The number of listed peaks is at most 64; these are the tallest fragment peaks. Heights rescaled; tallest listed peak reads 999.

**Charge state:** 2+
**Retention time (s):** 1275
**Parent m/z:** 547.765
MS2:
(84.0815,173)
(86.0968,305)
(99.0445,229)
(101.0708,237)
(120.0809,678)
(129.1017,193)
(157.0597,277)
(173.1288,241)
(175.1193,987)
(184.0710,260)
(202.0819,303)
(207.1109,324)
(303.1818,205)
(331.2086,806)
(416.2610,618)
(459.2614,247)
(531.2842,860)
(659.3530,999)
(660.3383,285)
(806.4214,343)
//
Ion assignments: 175.1193 y1; 303.1818 y2; 416.2610 y3; 531.2842 y4; 659.3530 y5; 806.4214 y6; 202.0819 b3; 184.0710 b3-H2O; 86.0968 immonium L/I; 101.0708 immonium Q; 120.0809 immonium F
Best match: GGSSFQDIQR - near certain
Elemental formula: C45H71N15O17 | Calculated mass: 1093.5152 Da | Bonds covered: 7 of 9 | From protein: Leucine-rich glioma-inactivated protein 1 (Lgi1, Q9JIA1) | Location: 461-470 | Organism: Mus musculus | Precursor neutral mass: 1093.515 Da | Termini: one end was not made by the enzyme | Order taken from the database: G1-S3

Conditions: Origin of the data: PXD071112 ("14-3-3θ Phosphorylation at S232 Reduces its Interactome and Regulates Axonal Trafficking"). The sample material stems from Mus musculus. Conditions of this sample: material: cerebral cortex; genotype: Cre control; sex: male; time: 3 months of age; extract: anti-14-3-3θ immunoprecipitation. The protein sample was treated with trypsin for digestion. Setup: LTQ Orbitrap Velos, HCD.